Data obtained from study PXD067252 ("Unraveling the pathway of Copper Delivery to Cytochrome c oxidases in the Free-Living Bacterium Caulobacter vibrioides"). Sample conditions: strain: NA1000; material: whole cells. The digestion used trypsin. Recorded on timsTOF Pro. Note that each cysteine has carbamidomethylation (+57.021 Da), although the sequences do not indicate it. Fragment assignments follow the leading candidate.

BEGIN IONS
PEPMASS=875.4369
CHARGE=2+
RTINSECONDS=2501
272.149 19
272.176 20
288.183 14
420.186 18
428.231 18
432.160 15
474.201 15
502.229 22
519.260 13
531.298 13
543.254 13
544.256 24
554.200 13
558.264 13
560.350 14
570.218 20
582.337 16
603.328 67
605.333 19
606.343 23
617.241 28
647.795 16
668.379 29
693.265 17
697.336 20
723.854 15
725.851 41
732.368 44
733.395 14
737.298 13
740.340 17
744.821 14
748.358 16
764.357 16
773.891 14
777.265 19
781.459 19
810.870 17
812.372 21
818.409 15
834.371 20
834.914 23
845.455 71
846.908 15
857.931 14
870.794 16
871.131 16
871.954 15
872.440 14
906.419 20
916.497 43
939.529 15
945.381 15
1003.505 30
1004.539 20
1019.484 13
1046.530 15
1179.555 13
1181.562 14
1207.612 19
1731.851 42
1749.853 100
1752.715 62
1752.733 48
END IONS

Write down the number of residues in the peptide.
15 residues long.

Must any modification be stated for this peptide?
Yep: oxidation on M12.

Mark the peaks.
272.176 a2
428.231 b3
543.254 b4
603.328 y5
725.851 y13^2
732.368 y6
773.891 y14-NH3^2
781.459 y7-CH4SO
834.371 b7
845.455 y7
916.497 y8
939.529 y9-CH4SO
1003.505 y9
1207.612 y11
1749.853 prec

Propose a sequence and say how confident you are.
WIQDGFSALEPM[Oxidation]IAR (confidence 0.99)

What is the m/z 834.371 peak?
m/z 834.371 corresponds to b7, i.e. the first 7 residues (WIQDGFS), charge 1+.